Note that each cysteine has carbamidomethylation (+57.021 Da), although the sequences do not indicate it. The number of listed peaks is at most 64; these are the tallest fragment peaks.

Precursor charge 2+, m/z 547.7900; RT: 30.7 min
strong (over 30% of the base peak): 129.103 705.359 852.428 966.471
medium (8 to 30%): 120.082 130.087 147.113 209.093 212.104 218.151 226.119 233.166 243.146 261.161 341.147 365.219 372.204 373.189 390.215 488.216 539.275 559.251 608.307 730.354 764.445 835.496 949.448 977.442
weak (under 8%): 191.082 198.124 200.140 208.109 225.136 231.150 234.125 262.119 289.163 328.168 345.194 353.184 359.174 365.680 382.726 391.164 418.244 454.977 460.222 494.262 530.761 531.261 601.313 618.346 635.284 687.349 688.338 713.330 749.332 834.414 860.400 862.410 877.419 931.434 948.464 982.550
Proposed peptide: KNFPNEFAK
Probability: 90%
Other possibilities: n/a
Modified residues: none; Formula: C51H75N13O14; Calculated monoisotopic mass: 1093.5556 Da; Share of listed intensity explained: 83%; Protein match: Density-regulated protein (DENR, O43583); Residues: 59-67
Assignments: imm. F = 120.08, y1-H2O = 129.10, y1-NH3 = 130.09, y1 = 147.11, y2-H2O = 200.14, PN internal = 212.10, y2 = 218.15, b2-H2O = 225.14, b2-NH3 = 226.12, NF-CO internal = 234.13, b2 = 243.15, NF internal = 262.12, PNE internal = 341.15, y6++ = 353.18, NFP internal = 359.17, y3 = 365.22, b6++ = 365.68, b3-H2O = 372.20, b3-NH3 = 373.19, b3 = 390.22, NEF internal = 391.16, FPNE internal = 488.22, y4 = 494.26, p-NH3++ = 539.28, PNEFA internal = 559.25, b5 = 601.31, y5 = 608.31, y6-H2O = 687.35, y6-NH3 = 688.34, y6 = 705.36, b6-NH3 = 713.33, b6 = 730.35, y7-H2O = 834.41, y7 = 852.43, b7-NH3 = 860.40, b7 = 877.42, b8-NH3 = 931.43, b8 = 948.46, y8-NH3 = 949.45, y8 = 966.47

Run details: The origin of the sample is Homo sapiens. Fragmentation = HCD.